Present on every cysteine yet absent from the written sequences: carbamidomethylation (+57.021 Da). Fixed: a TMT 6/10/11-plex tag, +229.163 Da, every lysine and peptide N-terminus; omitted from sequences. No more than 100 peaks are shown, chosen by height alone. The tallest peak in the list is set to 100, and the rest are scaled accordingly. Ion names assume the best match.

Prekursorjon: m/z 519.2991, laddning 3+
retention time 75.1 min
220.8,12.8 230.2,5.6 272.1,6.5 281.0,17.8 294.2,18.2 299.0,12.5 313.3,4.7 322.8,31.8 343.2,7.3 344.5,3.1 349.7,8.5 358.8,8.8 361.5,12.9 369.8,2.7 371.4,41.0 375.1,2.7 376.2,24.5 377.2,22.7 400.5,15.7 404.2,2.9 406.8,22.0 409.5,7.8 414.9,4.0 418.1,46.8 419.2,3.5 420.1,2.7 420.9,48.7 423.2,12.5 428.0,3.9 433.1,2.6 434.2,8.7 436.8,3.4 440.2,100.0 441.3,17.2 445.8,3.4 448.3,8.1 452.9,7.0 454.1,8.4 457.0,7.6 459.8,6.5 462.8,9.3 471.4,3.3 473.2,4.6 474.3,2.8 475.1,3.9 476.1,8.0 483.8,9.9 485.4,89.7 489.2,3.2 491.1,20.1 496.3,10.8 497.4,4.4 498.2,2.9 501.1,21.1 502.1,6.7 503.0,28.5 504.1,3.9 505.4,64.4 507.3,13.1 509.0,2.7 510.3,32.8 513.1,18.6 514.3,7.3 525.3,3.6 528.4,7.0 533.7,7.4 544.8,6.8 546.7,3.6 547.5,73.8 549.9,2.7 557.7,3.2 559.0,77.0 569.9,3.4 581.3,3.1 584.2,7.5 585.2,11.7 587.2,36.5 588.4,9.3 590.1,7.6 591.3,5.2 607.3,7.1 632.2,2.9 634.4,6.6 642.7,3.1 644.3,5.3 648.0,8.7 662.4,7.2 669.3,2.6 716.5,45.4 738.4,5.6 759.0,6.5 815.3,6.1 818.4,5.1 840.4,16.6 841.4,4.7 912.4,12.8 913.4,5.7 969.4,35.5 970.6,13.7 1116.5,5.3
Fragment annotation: [(272.1, "y2"), (343.2, "y3"), (440.2, "y4"), (220.8, "y4^2"), (587.2, "y5"), (294.2, "y5^2"), (358.8, "y6^2"), (815.3, "y7"), (912.4, "y8"), (505.4, "y9^2"), (644.3, "b4"), (322.8, "b4^2"), (840.4, "b6"), (420.9, "b6^2"), (969.4, "b7"), (485.4, "b7^2"), (1116.5, "b8"), (559.0, "b8^2"), (607.3, "b9^2"), (423.2, "y4-NH3"), (349.7, "y6-H2O^2"), (496.3, "y9-H2O^2"), (441.3, "y4 isotope"), (588.4, "y5 isotope"), (841.4, "b6 isotope"), (913.4, "y8 isotope"), (970.6, "b7 isotope")]
Top hit: GLFPPVEFPAPR
Estimated probability: 99%
Not ruled out: nothing close
PTMs: only the fixed ones; Monoisotopic mass: 1554.8761 Da; Explained intensity: 47%; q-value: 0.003; Peptide ends: one end was not made by the enzyme; Stretches of unproven order: G1-F3, P11-R12

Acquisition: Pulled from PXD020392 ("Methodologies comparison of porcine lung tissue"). In terms of species, the sample is from Sus scrofa domesticus. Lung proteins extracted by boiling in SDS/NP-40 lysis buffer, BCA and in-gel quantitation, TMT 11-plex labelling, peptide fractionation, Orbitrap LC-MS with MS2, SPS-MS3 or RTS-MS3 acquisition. The peptides come from proteins digested with trypsin. The mass spectrometer used was Orbitrap Fusion Lumos, with CID as the fragmentation method. Fragment tolerance: 0.5 m/z.